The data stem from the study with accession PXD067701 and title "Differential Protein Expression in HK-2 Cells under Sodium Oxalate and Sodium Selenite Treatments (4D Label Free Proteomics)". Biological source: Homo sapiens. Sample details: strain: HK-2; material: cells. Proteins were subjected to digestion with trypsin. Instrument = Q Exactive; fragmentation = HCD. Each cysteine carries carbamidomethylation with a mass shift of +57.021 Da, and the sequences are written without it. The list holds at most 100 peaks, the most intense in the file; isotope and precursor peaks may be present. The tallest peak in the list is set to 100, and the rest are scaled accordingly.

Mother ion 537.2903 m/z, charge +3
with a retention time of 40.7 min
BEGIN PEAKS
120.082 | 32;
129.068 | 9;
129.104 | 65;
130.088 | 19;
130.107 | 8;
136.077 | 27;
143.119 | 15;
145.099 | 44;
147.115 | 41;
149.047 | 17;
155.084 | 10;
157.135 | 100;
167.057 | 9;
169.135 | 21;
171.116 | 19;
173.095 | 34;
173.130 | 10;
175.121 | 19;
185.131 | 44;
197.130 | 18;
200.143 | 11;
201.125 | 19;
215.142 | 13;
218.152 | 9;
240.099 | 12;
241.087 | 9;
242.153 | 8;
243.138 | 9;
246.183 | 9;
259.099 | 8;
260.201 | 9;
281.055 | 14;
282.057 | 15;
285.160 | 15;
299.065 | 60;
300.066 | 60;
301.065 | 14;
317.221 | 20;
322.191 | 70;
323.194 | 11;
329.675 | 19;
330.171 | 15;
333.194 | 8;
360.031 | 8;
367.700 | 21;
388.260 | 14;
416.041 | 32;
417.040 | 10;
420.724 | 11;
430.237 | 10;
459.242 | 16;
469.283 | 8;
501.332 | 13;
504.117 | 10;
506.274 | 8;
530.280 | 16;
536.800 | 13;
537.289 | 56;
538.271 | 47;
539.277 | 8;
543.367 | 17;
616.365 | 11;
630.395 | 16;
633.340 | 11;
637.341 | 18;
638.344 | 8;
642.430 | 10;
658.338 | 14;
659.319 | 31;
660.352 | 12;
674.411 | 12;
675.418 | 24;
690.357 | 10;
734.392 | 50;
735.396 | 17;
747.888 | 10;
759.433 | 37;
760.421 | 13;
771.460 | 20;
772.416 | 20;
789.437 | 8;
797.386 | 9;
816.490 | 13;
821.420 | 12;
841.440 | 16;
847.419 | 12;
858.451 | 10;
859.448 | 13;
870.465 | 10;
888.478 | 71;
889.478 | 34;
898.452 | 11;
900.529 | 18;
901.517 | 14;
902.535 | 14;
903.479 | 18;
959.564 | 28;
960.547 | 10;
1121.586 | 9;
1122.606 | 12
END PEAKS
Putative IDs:
- QPIHAELSPVTDFR: 0.90
Molecular formula: C72H112N20O22; Mass error: +14.3 ppm; Bond coverage: 5 of 13; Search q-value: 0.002; Protein match: Splicing factor U2AF 35 kDa subunit (U2AF1, Q01081); Protein positions: 138-151; Organism: Homo sapiens; Specificity: one end was not made by the enzyme
Fragment matches:
ion	m/z
y1	175.121
y2	322.191
y5	637.341
y6	734.392
y6(2+)	367.700
y7	821.420
b7	789.437
b4-NH3	459.242
b5-NH3	530.280
b6-H2O	658.338
b6-NH3	659.319
b6-H2O(2+)	329.675
b7-NH3	772.416
b8-H2O	858.451
b8-NH3	859.448
parent(3+)	537.289
immonium F	120.082
y2 iso1	323.194
y5 iso1	638.344
y6 iso1	735.396